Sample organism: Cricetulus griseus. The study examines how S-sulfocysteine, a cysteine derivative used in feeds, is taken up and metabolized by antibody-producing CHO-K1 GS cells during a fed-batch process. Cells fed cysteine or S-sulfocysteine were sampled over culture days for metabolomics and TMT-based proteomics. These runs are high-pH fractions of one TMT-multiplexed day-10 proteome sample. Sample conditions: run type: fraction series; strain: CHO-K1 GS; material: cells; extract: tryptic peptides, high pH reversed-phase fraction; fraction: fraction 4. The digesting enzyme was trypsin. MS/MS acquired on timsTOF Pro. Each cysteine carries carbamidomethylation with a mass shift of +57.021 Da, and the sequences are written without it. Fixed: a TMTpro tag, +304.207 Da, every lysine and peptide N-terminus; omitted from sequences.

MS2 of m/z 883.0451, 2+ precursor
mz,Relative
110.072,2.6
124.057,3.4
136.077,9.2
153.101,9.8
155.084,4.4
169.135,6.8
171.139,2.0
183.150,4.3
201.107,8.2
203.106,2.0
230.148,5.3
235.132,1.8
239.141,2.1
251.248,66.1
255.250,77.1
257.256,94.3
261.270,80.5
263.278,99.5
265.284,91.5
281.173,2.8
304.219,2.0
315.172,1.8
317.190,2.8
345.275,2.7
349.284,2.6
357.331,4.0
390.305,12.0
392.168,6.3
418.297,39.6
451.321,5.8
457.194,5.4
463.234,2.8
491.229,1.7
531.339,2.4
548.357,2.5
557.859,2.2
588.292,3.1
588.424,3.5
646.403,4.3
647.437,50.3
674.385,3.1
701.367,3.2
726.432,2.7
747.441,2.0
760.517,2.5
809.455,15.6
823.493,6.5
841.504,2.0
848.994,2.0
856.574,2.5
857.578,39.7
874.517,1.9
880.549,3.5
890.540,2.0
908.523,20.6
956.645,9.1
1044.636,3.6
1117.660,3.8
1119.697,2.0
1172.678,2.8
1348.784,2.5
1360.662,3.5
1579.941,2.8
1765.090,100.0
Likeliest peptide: IPMYVPIPVK - firm, 99%
Modified residues: only the fixed ones
Formula: C73[13C]14H143N13[15N]4O18S
Calculated monoisotopic mass: 1764.0869 Da
Explained intensity: 32%
Neutral mass: 1764.076 Da
Order taken from the database: P2-M3, P8-V9
Assigned peaks: imm. Y at 136.077 | a1 at 390.305 | b1 at 418.297 | y1 at 451.321 | int. PMYV at 491.229 | b3 at 646.403 | y3 at 647.437 | int. PMYVPI at 701.367 | y4 at 760.517 | b4 at 809.455 | y5 at 857.578 | b5 at 908.523 | y6 at 956.645 | y7 at 1119.697 | precursor at 1765.090